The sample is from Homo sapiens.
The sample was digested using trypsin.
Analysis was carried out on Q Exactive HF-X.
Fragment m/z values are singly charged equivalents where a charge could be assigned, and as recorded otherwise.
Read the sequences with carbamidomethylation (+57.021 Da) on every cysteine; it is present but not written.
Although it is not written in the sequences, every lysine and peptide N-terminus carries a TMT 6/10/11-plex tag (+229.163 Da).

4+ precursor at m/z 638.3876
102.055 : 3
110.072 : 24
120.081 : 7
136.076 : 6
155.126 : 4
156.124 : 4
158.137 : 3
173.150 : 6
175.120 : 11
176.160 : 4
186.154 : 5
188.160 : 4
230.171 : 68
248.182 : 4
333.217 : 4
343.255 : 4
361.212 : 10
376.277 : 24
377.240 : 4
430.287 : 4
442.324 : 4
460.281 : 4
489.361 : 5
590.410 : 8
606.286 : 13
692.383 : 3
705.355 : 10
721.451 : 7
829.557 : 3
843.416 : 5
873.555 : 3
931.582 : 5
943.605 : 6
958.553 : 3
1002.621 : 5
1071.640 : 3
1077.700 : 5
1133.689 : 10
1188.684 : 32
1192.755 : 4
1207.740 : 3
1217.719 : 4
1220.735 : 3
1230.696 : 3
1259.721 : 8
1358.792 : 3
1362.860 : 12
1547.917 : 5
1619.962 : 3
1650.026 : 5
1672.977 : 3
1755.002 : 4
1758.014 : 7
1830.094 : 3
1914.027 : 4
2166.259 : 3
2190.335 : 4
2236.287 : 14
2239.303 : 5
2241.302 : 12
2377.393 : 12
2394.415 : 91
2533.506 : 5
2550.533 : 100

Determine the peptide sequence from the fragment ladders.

The neutral mass of the precursor (m/z 638.3876, 4+) is 2549.521 Da.

Take water plus a proton (19.018) as the start and read the y series from the C-terminus:
y1 376.277: +357.259 = K(+229.16)
y2 489.361: +113.084 = L/I
y3 590.410: +101.049 = T
y4 721.451: +131.041 = M
y6 1192.755: +471.304 = a gap that may be K(+229.16) + N (this step gives no order)
y8 1362.860: +170.105 = a gap that may be A + V, or G + L/I (this step gives no order)
y ion 1619.962: +257.102 = a gap that may be A + W, or C(+57.02) + P, or E + Q (this step gives no order)
y ion 2190.335: +570.373 = a gap, left open
Gap between the last y ion and the whole peptide (MH+): 360.19 = M with the terminal +229.16

In the b series, reading runs from the N-terminus and begins at a proton (1.007):
b1 361.212: +360.205 = M with the terminal +229.16
b2 460.281: +99.069 = V
b4 931.582: +471.301 = a gap that may be K(+229.16) + N (this step gives no order)
b5 1002.621: +71.039 = A
b ion 1188.684: +186.063 = a gap that may be W, or A + D, or E + G (this step gives no order)
b ion 1259.721: +71.037 = A
b ion 1358.792: +99.071 = V
b ion 1830.094: +471.302 = a gap that may be K(+229.16) + N (this step gives no order)

These singly charged ions give only part of the sequence: MV<471.301>A<186.063>AV<471.302>MTLK. I and L are not distinguished.

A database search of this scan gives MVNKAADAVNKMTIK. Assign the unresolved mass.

471.301: NK[TMT6plex], 471.301 by calculation
186.063: AD, 186.064 by calculation
471.302: NK[TMT6plex], 471.301 by calculation
Total: 2549.521 Da calculated, 2549.521 Da from the precursor.

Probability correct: 0.99
Fragment annotation: {"whole tag": 230.17, "a1": 333.22, "b1": 361.21, "y1": 376.28, "b2": 460.28, "y2": 489.36, "y3": 590.41, "y4": 721.45, "b4": 931.58, "b5": 1002.62, "b7": 1188.68, "y6": 1192.76, "b8": 1259.72, "b9": 1358.79, "y8": 1362.86, "y11": 1619.96, "b11": 1830.09, "y14": 2190.34, "p": 2550.53}